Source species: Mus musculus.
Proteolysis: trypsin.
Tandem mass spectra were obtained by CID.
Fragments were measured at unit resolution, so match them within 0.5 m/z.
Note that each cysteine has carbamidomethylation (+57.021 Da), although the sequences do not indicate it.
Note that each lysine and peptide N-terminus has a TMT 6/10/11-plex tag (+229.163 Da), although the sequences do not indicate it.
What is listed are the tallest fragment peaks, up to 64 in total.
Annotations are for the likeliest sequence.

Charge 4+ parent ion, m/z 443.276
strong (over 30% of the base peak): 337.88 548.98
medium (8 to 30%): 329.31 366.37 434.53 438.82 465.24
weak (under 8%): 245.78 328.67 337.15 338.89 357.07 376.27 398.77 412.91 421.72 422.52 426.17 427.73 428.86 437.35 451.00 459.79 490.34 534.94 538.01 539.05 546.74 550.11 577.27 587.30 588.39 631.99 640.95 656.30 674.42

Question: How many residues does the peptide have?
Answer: It contains 12 residues.

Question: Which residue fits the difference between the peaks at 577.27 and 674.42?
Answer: Peak-to-peak difference 97.15; matches proline (P), residue mass 97.05.

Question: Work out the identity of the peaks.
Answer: 548.98 -> b(8)++; 337.88 -> y(4)++; 465.24 -> b(6)++; 438.82 -> precursor-H2O++++; 366.37 -> b(8)+++; 421.72 -> y(6)++; 376.27 -> y(1)+; 640.95 -> b(10)++; 546.74 -> y(8)++; 674.42 -> y(4)+; 577.27 -> y(3)+

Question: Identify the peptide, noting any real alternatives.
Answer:
- IVVHLHPAPSNK: 0.98